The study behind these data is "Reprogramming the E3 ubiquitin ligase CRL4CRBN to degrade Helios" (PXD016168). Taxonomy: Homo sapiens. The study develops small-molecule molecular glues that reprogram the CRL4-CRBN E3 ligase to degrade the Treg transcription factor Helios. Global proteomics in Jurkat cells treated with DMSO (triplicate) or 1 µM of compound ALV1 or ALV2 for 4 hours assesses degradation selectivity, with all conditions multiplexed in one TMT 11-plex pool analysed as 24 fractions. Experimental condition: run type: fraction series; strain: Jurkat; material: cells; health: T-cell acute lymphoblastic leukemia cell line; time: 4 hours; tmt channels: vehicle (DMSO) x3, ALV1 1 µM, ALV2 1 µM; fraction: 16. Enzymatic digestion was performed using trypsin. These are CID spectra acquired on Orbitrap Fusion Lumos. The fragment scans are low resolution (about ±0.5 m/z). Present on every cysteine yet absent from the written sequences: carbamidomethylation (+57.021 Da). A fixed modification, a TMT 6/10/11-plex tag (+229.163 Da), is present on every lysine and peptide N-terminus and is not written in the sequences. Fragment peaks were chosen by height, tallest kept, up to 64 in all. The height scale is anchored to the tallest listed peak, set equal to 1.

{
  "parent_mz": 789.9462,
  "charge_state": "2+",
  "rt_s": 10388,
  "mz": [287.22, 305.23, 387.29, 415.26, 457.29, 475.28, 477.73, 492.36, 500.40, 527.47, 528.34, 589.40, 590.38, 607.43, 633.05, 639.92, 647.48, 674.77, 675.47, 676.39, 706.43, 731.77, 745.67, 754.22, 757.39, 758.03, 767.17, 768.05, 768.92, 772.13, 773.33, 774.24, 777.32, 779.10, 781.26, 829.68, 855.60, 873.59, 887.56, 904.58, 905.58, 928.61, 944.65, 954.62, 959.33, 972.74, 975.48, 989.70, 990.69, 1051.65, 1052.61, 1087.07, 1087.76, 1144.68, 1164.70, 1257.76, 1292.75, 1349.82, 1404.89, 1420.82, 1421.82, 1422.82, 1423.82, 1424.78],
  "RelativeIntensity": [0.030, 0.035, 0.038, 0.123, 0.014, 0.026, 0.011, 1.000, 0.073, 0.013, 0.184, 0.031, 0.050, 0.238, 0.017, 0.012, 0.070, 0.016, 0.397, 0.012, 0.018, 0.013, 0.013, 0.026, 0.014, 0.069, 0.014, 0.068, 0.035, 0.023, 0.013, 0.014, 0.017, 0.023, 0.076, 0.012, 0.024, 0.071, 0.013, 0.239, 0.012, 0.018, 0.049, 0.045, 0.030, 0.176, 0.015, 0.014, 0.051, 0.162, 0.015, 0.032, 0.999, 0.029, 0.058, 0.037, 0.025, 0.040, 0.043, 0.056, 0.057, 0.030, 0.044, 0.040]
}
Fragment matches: y4 (492.36); y5 +N[Deamidated] (607.43); y8 +PTV (904.58); y9 +F (1051.65); y10 +I (1164.70); y11 +Q (1292.75); b1 +G (287.22); b2 +Q (415.26); b3 +I (528.34); b4 +F (675.47); b6 +PT (873.59); b7 +V (972.74); b8 +N[Deamidated] (1087.76); b9 +G (1144.68); b10 +L (1257.76); b11 +F (1404.89); y2-NH3 (305.23); y4-NH3 (475.28); y5-H2O (589.40); y5-NH3 (590.38); b6-H2O (855.60); b7-H2O (954.62); a2 (387.29); a3 (500.40); a4 (647.48); a7 (944.65); p-H2O^2 (781.26); b4 13C (676.39); y8 13C (905.58); y9 13C (1052.61)
Peptide: GQIFPTVN[Deamidated]GLFR (confidence 0.99)
Mods: deamidation on N8 | Monoisotopic mass: 1577.8769 Da | Share of listed intensity explained: 83% | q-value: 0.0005 | Protein: Transcription elongation factor SPT6 (SUPT6H, Q7KZ85) | Residues: 1498-1509 | Taxon: Homo sapiens | Order not shown by the fragments: P5-T6